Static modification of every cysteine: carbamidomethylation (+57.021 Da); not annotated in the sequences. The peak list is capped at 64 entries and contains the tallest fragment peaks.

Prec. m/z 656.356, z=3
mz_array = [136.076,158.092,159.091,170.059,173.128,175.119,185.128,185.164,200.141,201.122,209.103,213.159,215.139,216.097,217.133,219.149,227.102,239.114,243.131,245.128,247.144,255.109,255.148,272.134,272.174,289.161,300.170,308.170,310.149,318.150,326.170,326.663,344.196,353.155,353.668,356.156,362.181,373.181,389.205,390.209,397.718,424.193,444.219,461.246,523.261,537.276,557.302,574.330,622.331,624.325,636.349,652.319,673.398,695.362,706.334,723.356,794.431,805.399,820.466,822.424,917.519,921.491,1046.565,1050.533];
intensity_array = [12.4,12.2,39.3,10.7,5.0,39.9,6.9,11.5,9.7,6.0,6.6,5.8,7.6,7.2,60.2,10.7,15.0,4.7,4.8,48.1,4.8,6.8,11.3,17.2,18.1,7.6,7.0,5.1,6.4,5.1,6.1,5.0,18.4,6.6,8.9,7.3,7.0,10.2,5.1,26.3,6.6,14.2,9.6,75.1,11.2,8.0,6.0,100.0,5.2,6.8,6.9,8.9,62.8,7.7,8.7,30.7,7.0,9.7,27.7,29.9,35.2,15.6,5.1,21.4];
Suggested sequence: WLNTHAVVEPFVIATNR (prob. 99%)
Mods: none
Theoretical neutral mass: 1966.0425 Da
Cleavages seen: 13 of 16
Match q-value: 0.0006
Cleavage: one end was not made by the enzyme
Order taken from the database: W1-L2, N3-H5
Explained peaks: 574.330 -> y5, 461.246 -> y4, 673.398 -> y6, 217.133 -> int. PF-28, 245.128 -> int. PF, 175.119 -> y1, 159.091 -> immonium W, 917.519 -> y8, 723.356 -> b6, 822.424 -> b7, 820.466 -> y7, 390.209 -> y3, 1050.533 -> b9, 344.196 -> int. PFV, 272.174 -> a2, 272.134 -> y2-17, 921.491 -> b8, 227.102 -> int. EP, 424.193 -> int. NTHA, 158.092 -> y1-17, 185.164 -> int. VI-28, 219.149 -> int. FV-28, 373.181 -> y3-17, 805.399 -> b7-17, 444.219 -> y4-17, 353.668 -> b6-17^2, 652.319 -> b5, 706.334 -> b6-17, 695.362 -> a6, 289.161 -> y2, 216.097 -> int. NT, 794.431 -> a7, 362.181 -> b6^2, 300.170 -> b2, 185.128 -> int. IA, 624.325 -> a5, 353.155 -> int. NTH, 209.103 -> int. HA, 310.149 -> int. THA, 326.170 -> int. VEP, 557.302 -> y5-17, 213.159 -> int. VI, 318.150 -> b5-17^2, 308.170 -> int. HAV, 1046.565 -> y9, 326.663 -> b5^2, 247.144 -> int. FV, 239.114 -> int. TH

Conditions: The digest was prepared with trypsin. Fragmentation method: HCD.